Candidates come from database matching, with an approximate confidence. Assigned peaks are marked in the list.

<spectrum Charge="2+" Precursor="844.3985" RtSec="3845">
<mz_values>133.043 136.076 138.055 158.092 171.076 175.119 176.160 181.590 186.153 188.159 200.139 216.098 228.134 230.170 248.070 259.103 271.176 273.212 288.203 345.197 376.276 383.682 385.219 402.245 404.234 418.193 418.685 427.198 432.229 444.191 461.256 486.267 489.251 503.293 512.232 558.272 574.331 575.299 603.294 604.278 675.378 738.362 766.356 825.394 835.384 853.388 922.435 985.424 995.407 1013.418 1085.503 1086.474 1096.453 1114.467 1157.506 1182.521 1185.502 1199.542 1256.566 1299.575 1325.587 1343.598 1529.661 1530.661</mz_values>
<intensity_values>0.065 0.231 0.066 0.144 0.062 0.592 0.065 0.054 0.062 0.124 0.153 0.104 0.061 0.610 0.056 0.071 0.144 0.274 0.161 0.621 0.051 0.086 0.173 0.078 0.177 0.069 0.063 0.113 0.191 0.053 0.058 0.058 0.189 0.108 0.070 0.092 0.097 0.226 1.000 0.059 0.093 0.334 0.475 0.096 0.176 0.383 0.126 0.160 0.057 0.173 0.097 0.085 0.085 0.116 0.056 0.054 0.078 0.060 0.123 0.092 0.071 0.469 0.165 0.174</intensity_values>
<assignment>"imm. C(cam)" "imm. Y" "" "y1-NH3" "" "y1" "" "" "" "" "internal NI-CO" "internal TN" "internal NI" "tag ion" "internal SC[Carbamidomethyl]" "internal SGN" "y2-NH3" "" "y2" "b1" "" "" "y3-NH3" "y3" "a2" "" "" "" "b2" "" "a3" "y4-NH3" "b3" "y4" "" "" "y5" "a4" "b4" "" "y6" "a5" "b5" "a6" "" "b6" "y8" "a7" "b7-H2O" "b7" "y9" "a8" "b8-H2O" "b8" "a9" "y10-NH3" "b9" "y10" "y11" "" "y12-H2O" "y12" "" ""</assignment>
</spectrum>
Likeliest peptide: [TMT6plex]-DSGNYSC[Carbamidomethyl]TATNIR, 99%
Formula: C65[13C]4H111N20[15N]O26S
Calculated monoisotopic mass: 1686.7834 Da
Mass error: -0.6 ppm
Bond coverage: 12 of 12
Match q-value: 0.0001
Measured neutral mass: 1686.782 Da
Stretches of unproven order: none

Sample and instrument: The sample material stems from Sus scrofa domesticus. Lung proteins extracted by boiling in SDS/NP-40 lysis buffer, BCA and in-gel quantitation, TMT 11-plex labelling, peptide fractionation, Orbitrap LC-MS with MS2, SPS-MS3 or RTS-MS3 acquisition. Experimental condition: material: lung tissue; tmt mix: control and hydrogen sulfide inhalation lung samples; fraction: fraction 4. Digestion enzyme: trypsin. The mass spectrometer used was Orbitrap Fusion Lumos, with HCD as the fragmentation method.